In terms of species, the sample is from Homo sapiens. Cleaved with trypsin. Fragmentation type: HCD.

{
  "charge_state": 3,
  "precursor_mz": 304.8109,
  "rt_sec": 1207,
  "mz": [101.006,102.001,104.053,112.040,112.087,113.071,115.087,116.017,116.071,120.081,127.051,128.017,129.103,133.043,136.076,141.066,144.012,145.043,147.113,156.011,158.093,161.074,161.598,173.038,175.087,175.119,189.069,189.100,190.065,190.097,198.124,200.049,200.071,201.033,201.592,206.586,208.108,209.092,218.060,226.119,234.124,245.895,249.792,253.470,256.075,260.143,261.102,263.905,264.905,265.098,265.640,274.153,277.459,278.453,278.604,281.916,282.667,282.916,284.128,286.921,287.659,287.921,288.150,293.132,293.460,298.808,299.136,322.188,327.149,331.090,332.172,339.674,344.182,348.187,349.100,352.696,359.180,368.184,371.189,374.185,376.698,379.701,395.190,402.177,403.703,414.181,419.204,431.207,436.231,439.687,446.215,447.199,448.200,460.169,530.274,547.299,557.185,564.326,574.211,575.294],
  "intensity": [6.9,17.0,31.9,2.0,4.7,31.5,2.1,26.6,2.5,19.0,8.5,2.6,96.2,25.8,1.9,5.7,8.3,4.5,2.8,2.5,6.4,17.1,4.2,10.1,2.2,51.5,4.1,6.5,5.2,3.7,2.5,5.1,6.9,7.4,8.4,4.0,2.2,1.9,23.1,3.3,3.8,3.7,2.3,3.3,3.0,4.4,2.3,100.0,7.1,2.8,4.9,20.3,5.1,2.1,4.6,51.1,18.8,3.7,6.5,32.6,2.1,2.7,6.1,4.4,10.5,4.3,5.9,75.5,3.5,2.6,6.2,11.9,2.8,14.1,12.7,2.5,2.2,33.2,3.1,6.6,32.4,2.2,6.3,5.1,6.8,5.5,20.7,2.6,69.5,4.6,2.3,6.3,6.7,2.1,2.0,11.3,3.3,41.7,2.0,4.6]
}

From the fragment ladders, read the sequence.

Precursor record: m/z 304.8109 | charge 3+ | neutral mass 911.411 Da.

y ions in order from the C-terminus, measured from water plus a proton (19.018):
y1 175.119: +156.101 = R
y2 322.188: +147.069 = F
y3 436.231: +114.043 = N
y4 564.326: +128.095 = K
Last y -> MH+ (whole peptide): 348.09 = a gap that this step does not resolve

From a start of one proton (1.007), the b ions read from the N-terminal end:
b2 218.060: +217.053 = a gap, perhaps C(+57.02) + G
b3 349.100: +131.040 = M

So far the sequence reads <217.053>MKNFR, with masses in place of the unread parts.

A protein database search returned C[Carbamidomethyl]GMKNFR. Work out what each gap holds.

Gap 217.053 -> C[Carbamidomethyl]G (217.052)
Total: 911.411 Da calculated, 911.411 Da from the precursor.

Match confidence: confident
Matched peaks:
104.053: immonium M
112.087: immonium R-NH3
120.081: immonium F
133.043: a1
158.093: y1-NH3
161.074: internal GM-CO
161.598: y2^2
175.119: y1
189.069: internal GM
190.065: a2
200.049: b2-H2O
218.060: b2
260.143: internal MK
274.153: y4-NH3^2
282.667: y4^2
298.808: p-H2O^3
299.136: p-NH3^3
322.188: y2
331.090: b3-H2O
339.674: y5-NH3^2
348.187: y5^2
349.100: b3
368.184: y6-NH3^2
374.185: internal MKN
376.698: y6^2
419.204: y3-NH3
431.207: internal GMKN
436.231: y3
460.169: b4-NH3
547.299: y4-NH3
564.326: y4
574.211: b5-NH3